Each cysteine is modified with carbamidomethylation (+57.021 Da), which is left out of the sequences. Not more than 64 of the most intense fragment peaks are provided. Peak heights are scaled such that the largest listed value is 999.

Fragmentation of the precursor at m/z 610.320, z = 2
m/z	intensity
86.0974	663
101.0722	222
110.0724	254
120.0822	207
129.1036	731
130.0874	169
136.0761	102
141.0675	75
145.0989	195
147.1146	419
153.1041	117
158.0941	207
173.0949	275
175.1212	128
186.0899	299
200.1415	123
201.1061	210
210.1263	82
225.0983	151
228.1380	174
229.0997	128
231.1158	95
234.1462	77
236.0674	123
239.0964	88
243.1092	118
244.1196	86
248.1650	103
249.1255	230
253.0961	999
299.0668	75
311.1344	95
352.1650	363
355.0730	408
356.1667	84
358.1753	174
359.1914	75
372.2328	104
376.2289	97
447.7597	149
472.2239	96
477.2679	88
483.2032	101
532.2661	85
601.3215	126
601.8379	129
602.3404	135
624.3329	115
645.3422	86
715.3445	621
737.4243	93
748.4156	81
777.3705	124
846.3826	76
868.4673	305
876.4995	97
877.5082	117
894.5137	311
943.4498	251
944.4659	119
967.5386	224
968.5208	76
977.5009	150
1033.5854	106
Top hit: DHVMLFTQTK
Conf.: secure
Also possible: none close
Elemental formula: C54H86N14O16S
Calculated mass: 1218.6067 Da
Share of listed intensity explained: 45%
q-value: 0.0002
Protein: Probable ATP-dependent RNA helicase DDX27 (DDX27, Q96GQ7)
Residues: 433-442
Explained peaks:
253.0961  b2
129.1036  y1-H2O
86.0974  imm(L/I)
147.1146  y1
352.1650  b3
868.4673  y7
110.0724  imm(H)
967.5386  y8
101.0722  imm(Q)
120.0822  imm(F)
130.0874  y1-NH3
225.0983  a2
601.3215  prec-H2O++
624.3329  y5
248.1650  y2
483.2032  b4
376.2289  y3
737.4243  y6
477.2679  y4
359.1914  y3-NH3

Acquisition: The sample comes from Homo sapiens. The sample: strain: HK-2; material: cells. The digesting enzyme was trypsin. Instrument: Q Exactive; fragmentation: HCD.